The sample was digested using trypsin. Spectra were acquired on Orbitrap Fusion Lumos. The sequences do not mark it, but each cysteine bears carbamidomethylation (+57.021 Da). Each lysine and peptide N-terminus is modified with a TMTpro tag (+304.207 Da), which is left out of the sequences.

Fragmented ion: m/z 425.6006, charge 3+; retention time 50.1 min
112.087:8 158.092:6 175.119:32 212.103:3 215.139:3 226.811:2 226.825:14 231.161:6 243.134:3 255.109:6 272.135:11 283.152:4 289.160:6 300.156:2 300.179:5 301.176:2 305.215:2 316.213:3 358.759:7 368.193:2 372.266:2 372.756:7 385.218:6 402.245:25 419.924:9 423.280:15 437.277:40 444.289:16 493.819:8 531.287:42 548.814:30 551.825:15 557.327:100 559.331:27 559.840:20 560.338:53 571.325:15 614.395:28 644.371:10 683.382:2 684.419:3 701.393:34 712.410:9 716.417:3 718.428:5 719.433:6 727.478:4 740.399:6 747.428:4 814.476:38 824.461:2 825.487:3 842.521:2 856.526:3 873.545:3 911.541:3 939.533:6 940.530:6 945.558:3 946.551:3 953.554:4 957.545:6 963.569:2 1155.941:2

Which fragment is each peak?
y1 (175.119), y2 (289.160), y3 (402.245), y4 (531.287), y5 (644.371), y6 (701.393), y7 (814.476), b1++ (231.161), b3++ (316.213), b4++ (372.756), b5 (873.545), b5++ (437.277), b6++ (493.819), y1-NH3 (158.092), y2-NH3 (272.135), y3-NH3 (385.218), y6-H2O (683.382), b3-NH3 (614.395), b4-NH3 (727.478), b5-NH3 (856.526), precursor-NH3+++ (419.924), int IE-CO (215.139), int IE (243.134), int GIE (300.156), imm R-NH3 (112.087), cleaved tag (305.215)

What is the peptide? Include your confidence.
RLGIEINR
Probability: 99%

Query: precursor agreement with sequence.
The error is +0.7 ppm, given a calculated m/z of 425.6003.